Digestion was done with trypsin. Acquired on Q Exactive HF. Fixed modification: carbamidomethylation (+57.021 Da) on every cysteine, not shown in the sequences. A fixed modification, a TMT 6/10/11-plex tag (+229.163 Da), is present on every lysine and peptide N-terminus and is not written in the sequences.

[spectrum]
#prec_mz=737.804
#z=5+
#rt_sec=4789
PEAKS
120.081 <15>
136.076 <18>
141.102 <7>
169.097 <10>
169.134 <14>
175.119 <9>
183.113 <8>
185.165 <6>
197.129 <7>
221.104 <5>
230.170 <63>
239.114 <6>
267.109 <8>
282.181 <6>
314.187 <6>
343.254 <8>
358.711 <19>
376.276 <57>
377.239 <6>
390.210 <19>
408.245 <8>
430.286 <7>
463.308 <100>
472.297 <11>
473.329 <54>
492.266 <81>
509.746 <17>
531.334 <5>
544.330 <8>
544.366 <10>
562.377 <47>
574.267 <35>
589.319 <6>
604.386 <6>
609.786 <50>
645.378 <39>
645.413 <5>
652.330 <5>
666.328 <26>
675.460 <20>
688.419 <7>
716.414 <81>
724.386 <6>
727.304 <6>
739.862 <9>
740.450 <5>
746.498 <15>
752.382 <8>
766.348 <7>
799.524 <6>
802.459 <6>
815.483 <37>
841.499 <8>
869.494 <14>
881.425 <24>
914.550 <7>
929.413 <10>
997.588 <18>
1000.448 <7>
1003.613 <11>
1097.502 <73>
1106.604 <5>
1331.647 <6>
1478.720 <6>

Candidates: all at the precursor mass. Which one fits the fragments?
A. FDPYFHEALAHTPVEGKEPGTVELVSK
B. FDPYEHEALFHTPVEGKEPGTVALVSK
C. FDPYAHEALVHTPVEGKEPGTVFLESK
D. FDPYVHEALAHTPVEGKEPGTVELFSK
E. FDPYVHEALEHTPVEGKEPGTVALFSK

B.

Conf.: 99%
Explained peaks: 120.081 Imm-F, 136.076 Imm-Y, 169.134 PV-CO internal, 197.129 PV internal, 221.104 HT-H2O internal, 230.170 intact tag, 239.114 HT internal, 267.109 EH internal, 376.276 y1, 377.239 b1, 463.308 y2, 492.266 b2, 509.746 b6 2+, 544.330 EGK internal, 544.366 y3-H2O, 562.377 y3, 574.267 b7 2+, 589.319 b3, 609.786 b8 2+, 666.328 b9 2+, 675.460 y4, 724.386 a4, 727.304 PYEHEA internal, 739.862 b10 2+, 740.450 PVEGK internal, 746.498 y5, 752.382 b4, 869.494 PVEGKE internal, 881.425 b5, 1331.647 b9, 1478.720 b10
Probably mixed in: TVTNAVVTVPAYFNDSQR, charge 3, m/z 737.73; its peaks: 175.119 y1, 390.210 y3, 430.286 b2, 531.334 b3, 645.378 b4, 716.414 b5, 766.348 y6, 815.483 b6, 914.550 b7, 929.413 y7, 1000.448 y8, 1097.502 y9